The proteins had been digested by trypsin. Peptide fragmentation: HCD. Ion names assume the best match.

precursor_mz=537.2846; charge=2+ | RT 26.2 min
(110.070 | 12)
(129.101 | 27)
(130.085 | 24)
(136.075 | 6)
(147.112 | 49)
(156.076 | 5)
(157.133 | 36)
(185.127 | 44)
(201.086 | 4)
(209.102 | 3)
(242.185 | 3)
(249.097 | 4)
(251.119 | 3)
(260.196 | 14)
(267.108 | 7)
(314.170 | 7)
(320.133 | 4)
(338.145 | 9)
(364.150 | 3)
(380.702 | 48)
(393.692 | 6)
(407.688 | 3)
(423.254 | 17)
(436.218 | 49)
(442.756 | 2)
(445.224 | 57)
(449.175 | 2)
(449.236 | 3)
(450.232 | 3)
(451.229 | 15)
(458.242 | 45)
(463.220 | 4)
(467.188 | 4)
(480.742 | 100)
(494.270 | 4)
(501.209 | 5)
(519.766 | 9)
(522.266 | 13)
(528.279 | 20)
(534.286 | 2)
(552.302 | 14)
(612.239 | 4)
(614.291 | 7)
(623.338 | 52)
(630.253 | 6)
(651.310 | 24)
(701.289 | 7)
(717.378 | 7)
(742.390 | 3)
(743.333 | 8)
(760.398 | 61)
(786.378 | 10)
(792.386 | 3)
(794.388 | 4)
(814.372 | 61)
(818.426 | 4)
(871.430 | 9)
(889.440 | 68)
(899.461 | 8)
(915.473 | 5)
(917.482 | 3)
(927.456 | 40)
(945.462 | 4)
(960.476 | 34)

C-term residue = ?
Lysine, written K.

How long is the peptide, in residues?
Number of residues: 9.

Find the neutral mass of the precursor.
1072.555 Da. Working: subtract the proton mass 1.00728 from the m/z, then multiply by 2.

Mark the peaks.
y1+ (147.112); y2+ (260.196); y4+ (552.302); y5+ (623.338); y6+ (760.398); y6++ (380.702); y7+ (889.440); y7++ (445.224); y8+ (960.476); y8++ (480.742); b2+ (185.127); b3+ (314.170); b4+ (451.229); b5+ (522.266); b6+ (651.310); b7+ (814.372); b7++ (407.688); b8+ (927.456); y1-H2O+ (129.101); y1-NH3+ (130.085); y2-H2O+ (242.185); y4-H2O+ (534.286); y6-H2O+ (742.390); y7-H2O+ (871.430); y7-H2O++ (436.218); a2+ (157.133); a5+ (494.270); a7+ (786.378); a8+ (899.461); parent-H2O++ (528.279); internal AE (201.086); internal HA (209.102); internal EH-H2O (249.097); internal EH (267.108); internal AEH-H2O (320.133); internal AEH (338.145); internal AEY (364.150); internal EHAE (467.188); internal HAEY (501.209); imm. H (110.070); imm. Y (136.075)

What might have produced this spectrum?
{"LAEHAEYLK": 0.99}

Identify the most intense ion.
mz=480.742; ion=y8++; description=the last 8 residues (AEHAEYLK), charge 2+

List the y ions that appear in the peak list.
y1, y2, y4, y5, y6, y7 and y8.

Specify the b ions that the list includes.
b2, b3, b4, b5, b6, b7 and b8.

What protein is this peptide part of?
RHTO0S07e02234g1_1 (RHTO0S_07e02234g, A0A061B4P6, Rhodotorula toruloides), residues 233 to 241; number of other genes with the same peptide: 4.